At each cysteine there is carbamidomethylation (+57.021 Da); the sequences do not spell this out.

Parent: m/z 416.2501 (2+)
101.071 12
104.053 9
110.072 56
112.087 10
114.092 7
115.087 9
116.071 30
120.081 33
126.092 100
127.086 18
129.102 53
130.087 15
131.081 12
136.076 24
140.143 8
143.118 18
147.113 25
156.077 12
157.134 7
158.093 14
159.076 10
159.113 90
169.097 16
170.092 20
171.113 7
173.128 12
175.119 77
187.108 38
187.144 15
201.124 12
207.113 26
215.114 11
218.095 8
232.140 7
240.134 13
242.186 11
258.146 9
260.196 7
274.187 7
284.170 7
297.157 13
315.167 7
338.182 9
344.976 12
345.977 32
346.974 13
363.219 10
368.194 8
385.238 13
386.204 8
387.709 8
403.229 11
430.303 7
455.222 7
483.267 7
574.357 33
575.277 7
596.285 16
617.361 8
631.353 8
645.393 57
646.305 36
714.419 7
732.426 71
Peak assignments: 126.09 [imm. K(ac)-NH3], 159.11 [a2], 732.43 [y7], 645.39 [y6], 129.10 [y1-H2O], 187.11 [b2], 574.36 [y5], 147.11 [y1], 143.12 [imm. K(ac)], 169.10 [b2-H2O], 130.09 [y1-NH3], 297.16 [b4-H2O], 240.13 [b3-H2O], 242.19 [y2-H2O], 258.15 [b3], 386.20 [internal AGSK[Acetyl]], 714.42 [y7-H2O], 260.20 [y2], 315.17 [b4], 430.30 [y3]
Top hit: VSAGSK[Acetyl]LK [almost certain]
PTMs: acetylation on K6; Mass error: -0.6 ppm; Intensity explained: 47%; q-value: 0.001; Precursor neutral mass: 830.486 Da; Stretches of unproven order: none

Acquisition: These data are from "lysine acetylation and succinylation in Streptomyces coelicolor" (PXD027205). The sample was prepared from Streptomyces coelicolor. The study maps lysine acetylation and succinylation in Streptomyces coelicolor and tests how deleting the sirtuin-type deacylases CobB1 and CobB2 changes them. Wild type was profiled for the acetylome, and wild type, ∆SccobB1 and ∆SccobB2 were quantified in three biological replicates after antibody enrichment of acetylated or succinylated peptides. Conditions of this sample: strain: M145; material: mycelium cells; medium: TSB with 50 mM glucose; time: log phase, 2 days. The digest was prepared with trypsin. Spectra were recorded on Q Exactive HF-X using HCD fragmentation.